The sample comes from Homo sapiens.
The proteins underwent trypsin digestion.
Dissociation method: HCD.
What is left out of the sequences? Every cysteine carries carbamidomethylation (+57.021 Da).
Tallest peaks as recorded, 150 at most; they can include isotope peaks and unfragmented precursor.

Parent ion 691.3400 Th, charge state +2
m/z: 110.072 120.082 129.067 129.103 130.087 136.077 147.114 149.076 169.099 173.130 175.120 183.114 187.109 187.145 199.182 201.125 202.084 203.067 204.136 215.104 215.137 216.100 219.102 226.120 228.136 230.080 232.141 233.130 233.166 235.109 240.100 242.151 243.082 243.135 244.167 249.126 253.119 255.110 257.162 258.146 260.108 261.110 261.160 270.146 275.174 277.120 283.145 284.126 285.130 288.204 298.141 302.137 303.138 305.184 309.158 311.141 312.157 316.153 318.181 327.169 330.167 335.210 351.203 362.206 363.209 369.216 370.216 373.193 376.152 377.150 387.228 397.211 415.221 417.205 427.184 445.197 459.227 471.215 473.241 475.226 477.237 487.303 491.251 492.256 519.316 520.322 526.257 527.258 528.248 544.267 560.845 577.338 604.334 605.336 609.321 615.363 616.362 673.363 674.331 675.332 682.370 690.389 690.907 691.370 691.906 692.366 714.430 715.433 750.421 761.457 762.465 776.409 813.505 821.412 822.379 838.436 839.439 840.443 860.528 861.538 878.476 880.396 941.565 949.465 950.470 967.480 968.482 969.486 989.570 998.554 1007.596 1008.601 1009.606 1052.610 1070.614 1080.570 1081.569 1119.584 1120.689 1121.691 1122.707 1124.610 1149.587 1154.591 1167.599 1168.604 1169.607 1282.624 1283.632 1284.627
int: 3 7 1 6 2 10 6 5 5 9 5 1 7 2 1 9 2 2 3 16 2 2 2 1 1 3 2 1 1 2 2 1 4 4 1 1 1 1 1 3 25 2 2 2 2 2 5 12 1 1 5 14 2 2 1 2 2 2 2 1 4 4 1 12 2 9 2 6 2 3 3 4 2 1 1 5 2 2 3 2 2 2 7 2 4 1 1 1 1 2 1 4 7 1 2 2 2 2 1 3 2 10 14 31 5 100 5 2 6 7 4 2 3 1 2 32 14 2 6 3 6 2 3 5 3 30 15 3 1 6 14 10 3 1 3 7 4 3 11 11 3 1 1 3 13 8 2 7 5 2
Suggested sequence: VDSLEFSLESQK
Confidence in the match: strong
Modifications: none
Explained intensity: 42%
Protein match: Centromere protein F (CENPF, P49454)
Protein positions: 832-843
Measured neutral mass: 1380.665 Da
Interpreted peaks: 147.114 -> y1, 275.174 -> y2, 362.206 -> y3, 491.251 -> y4, 604.334 -> y5, 838.436 -> y7, 967.480 -> y8, 1080.570 -> y9, 1167.599 -> y10, 1282.624 -> y11, 215.104 -> b2, 302.137 -> b3, 415.221 -> b4, 544.267 -> b5, 129.103 -> y1-H2O, 130.087 -> y1-NH3, 257.162 -> y2-H2O, 258.146 -> y2-NH3, 473.241 -> y4-H2O, 673.363 -> y6-H2O, 821.412 -> y7-NH3, 949.465 -> y8-H2O, 1149.587 -> y10-H2O, 284.126 -> b3-H2O, 397.211 -> b4-H2O, 526.257 -> b5-H2O, 187.109 -> a2, 387.228 -> a4, 173.130 -> int(SL-CO), 183.114 -> int(SL-H2O), 201.125 -> int(SL), 203.067 -> int(DS), 216.100 -> int(SQ), 235.109 -> int(FS), 243.135 -> int(LE), 249.126 -> int(EF-CO), 277.120 -> int(EF), 298.141 -> int(DSL-H2O), 312.157 -> int(SLE-H2O), 316.153 -> int(DSL), 330.167 -> int(SLE), 445.197 -> int(DSLE), 477.237 -> int(SLEF), 120.082 -> imm F, 285.130 -> b3-H2O 13C, 303.138 -> b3 13C, 363.209 -> y3 13C, 492.256 -> y4 13C, 605.336 -> y5 13C, 839.439 -> y7 13C, 840.443 -> y7 13C2, 950.470 -> y8-H2O 13C, 968.482 -> y8 13C, 969.486 -> y8 13C2, 1081.569 -> y9 13C, 1168.604 -> y10 13C, 1169.607 -> y10 13C2, 1283.632 -> y11 13C, 1284.627 -> y11 13C2